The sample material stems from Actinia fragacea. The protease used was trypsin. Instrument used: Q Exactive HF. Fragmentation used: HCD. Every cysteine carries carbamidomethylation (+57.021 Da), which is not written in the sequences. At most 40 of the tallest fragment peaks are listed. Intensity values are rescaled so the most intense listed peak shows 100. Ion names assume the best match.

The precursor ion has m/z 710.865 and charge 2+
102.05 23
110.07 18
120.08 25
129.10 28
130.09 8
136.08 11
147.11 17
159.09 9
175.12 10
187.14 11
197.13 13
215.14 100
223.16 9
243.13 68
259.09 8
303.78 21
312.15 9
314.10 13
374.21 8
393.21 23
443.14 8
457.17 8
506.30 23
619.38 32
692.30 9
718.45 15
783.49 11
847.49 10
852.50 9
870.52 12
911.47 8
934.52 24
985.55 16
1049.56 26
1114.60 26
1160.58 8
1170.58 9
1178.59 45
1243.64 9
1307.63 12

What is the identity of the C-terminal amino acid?
Lysine, written K.

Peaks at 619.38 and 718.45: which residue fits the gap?
Here the gap is 99.07, a match for valine (V) with its residue mass of 99.07.

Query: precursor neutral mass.
1419.715 Da, the result of (m/z minus 1.00728) times 2.

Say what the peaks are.
a(2): 215.14
b(2): 243.13
y(10): 1178.59
y(5): 619.38
y(1)-H2O: 129.10
y(9): 1049.56
y(10)-CH4SO: 1114.60
y(8): 934.52
y(4): 506.30
y(3): 393.21
imm(E): 102.05
y(1): 147.11
y(9)-CH4SO: 985.55
y(6): 718.45
y(11): 1307.63
y(8)-CH4SO: 870.52
y(7)-CH4SO: 783.49
y(7): 847.49
y(11)-CH4SO: 1243.64
int. EE: 259.09
y(1)-NH3: 130.09
y(10)-H2O: 1160.58
int. LLM[+15.9949]: 374.21

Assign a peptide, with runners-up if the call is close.
LEEDSEVLLM[+15.9949]VK
Confidence: 0.99
Also possible: none

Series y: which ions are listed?
y1, y3, y4, y5, y6, y7, y8, y9, y10 and y11.